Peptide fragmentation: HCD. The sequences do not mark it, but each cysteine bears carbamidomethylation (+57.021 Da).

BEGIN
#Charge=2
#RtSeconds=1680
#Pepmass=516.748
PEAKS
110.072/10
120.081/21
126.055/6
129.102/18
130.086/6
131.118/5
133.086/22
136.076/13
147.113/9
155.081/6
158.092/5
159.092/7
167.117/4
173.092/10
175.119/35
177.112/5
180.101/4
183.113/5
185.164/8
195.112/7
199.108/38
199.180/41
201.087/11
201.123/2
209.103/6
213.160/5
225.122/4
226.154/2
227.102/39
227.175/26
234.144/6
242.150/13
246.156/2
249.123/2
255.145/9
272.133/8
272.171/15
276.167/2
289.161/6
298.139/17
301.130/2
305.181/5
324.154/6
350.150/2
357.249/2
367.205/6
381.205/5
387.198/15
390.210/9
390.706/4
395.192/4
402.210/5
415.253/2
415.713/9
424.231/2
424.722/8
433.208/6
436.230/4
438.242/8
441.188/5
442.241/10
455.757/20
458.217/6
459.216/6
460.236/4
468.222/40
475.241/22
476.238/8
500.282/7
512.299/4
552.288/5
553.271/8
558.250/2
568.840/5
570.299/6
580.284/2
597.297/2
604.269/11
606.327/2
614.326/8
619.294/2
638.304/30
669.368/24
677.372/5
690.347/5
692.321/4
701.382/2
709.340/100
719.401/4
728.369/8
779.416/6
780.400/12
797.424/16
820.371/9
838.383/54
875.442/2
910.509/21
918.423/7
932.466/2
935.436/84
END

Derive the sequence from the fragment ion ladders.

In neutral form, the 2+ precursor at m/z 516.748 has a mass of 1031.481 Da.

y-ion series, C-terminus onward, starting at 19.018 (water plus a proton):
y1 175.119: +156.101 = R
y2 289.161: +114.042 = N
y3 475.241: +186.080 = W
y4 638.304: +163.063 = Y
y5 709.340: +71.036 = A
y6 838.383: +129.043 = E
y7 935.436: +97.053 = P
Intact peptide (MH+) less the final y ion: 97.05 = P

The b ladder begins at 1.007 (a proton) and is read from the N-terminus:
b2 195.112: +194.105 = tentatively P + P
b3 324.154: +129.042 = E
b4 395.192: +71.038 = A
b5 558.250: +163.058 = Y
From the last b ion to the whole peptide (MH+ - H2O): 456.23 = a gap, not read here

Assigned peptide PPEAYWNR, theoretical mass 1031.482 Da.

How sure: 0.99
Fragment matches: 175.119: y1, 289.161: y2, 475.241: y3, 638.304: y4, 709.340: y5, 838.383: y6, 935.436: y7, 468.222: y7(2+), 195.112: b2, 324.154: b3, 395.192: b4, 558.250: b5, 158.092: y1-17, 272.133: y2-17, 458.217: y3-17, 692.321: y5-17, 820.371: y6-18, 459.216: y7-18(2+), 167.117: a2, 173.092: int(EA-28), 199.108: int(PE-28), 201.087: int(EA), 227.102: int(PE), 298.139: int(PEA), 301.130: int(WN), 350.150: int(YW), 136.076: imm(Y), 159.092: imm(W)